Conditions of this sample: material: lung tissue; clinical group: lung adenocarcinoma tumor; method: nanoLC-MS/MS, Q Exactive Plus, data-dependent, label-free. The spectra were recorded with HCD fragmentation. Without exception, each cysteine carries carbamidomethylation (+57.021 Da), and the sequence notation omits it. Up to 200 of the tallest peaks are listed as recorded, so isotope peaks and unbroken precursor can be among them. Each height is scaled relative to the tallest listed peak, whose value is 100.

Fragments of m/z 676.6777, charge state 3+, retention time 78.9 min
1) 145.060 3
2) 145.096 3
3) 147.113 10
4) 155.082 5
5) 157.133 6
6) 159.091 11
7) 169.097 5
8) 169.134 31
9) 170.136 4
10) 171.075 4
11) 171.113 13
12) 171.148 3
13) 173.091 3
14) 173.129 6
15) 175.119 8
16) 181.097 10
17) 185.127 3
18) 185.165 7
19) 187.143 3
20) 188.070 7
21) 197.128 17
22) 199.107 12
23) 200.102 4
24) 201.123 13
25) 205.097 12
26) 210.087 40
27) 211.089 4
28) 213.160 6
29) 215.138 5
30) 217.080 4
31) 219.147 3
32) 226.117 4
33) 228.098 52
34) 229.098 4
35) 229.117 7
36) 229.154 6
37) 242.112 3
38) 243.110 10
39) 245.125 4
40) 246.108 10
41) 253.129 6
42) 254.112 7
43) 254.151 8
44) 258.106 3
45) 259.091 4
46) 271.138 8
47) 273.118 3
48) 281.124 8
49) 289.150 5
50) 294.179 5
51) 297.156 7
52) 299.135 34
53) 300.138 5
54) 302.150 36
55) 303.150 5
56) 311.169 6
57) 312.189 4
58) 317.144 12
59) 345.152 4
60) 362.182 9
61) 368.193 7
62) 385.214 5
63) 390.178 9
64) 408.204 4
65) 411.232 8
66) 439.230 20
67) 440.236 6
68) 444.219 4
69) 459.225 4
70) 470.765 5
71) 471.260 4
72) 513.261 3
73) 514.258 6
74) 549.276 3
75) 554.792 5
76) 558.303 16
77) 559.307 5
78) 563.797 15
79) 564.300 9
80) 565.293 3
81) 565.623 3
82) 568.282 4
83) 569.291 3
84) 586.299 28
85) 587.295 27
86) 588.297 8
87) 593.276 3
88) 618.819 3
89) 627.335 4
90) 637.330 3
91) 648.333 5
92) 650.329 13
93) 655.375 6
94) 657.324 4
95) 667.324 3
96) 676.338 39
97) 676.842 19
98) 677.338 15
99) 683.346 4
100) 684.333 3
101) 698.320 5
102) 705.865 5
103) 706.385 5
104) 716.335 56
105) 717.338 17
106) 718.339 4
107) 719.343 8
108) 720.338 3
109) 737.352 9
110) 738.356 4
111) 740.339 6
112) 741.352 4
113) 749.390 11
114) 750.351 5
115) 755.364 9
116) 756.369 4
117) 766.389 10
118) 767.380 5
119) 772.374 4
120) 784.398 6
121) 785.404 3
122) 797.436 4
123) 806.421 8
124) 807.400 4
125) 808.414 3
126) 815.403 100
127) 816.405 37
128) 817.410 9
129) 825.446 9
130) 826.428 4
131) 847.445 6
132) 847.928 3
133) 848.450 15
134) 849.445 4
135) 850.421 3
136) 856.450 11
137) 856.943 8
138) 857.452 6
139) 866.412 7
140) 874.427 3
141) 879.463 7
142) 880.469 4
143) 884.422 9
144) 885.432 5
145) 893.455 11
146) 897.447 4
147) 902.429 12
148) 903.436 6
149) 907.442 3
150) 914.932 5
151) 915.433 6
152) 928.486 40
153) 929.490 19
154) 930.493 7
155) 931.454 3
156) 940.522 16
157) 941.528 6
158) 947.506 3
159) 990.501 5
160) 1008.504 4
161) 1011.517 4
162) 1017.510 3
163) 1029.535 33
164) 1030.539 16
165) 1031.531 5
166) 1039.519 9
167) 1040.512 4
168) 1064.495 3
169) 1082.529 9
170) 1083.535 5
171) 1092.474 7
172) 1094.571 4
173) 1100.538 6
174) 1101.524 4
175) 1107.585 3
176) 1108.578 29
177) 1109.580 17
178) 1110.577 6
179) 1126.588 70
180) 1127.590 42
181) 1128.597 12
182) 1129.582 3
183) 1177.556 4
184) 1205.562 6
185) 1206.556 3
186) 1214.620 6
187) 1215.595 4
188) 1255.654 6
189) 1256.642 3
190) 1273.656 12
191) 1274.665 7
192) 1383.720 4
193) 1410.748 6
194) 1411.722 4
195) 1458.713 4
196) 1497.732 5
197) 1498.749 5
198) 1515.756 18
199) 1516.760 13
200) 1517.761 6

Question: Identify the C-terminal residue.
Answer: It is tryptophan (W).

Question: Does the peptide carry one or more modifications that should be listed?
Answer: None to report.

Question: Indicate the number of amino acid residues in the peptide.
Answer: The peptide is 20 residues long.

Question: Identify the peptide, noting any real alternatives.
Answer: GSTAPVGGGAFPTIVEREPW
Probability correct: 99%

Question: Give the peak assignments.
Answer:
145.060	b2
145.096	int. TA-CO
155.082	int. TA-H2O
159.091	W immonium
169.097	int. AP
169.134	int. PV-CO
170.136	int. PV-CO 13C
171.113	int. PT-CO
173.091	int. TA
181.097	int. PT-H2O
185.165	int. IV-CO
187.143	int. TI-CO
197.128	int. PV
199.107	int. PT
201.123	int. VE-CO
205.097	y1
213.160	int. IV
215.138	int. TI
228.098	b3-H2O
229.117	int. VE
243.110	int. GGGA
246.108	b3
254.151	int. PVG
271.138	int. VGGG
289.150	a4
294.179	int. PTI-H2O
299.135	b4-H2O
300.138	b4-H2O 13C
302.150	y2
303.150	y2 13C
311.169	int. PVGG
312.189	int. PTI
317.144	b4
368.193	int. PVGGG
408.204	y6++
439.230	int. PVGGGA
440.236	int. PVGGGA 13C
513.261	b6
514.258	int. VERE
554.792	y9-H2O++
563.797	y9++
564.300	y9++ 13C
587.295	y4
588.297	y4 13C
637.330	y10++
684.333	b9
698.320	y5-H2O
716.335	y5
717.338	y5 13C
718.339	y5 13C2
737.352	b10-H2O
738.356	b10-H2O 13C
755.364	b10
756.369	b10 13C
815.403	y6
816.405	y6 13C
817.410	y6 13C2
847.445	y16-H2O++
847.928	y16-NH3++
856.450	y16++
884.422	b11-H2O
885.432	b11-H2O 13C
902.429	b11
903.436	b11 13C
928.486	y7
929.490	y7 13C
930.493	y7 13C2
1011.517	y8-H2O
1029.535	y8
1030.539	y8 13C
1082.529	b13-H2O
1083.535	b13-H2O 13C
1100.538	b13
1108.578	y9-H2O
1109.580	y9-H2O 13C
1110.577	y9-H2O 13C2
1126.588	y9
1127.590	y9 13C
1128.597	y9 13C2
1255.654	y10-H2O
1273.656	y10
1274.665	y10 13C
1515.756	y14
1516.760	y14 13C
1517.761	y14 13C2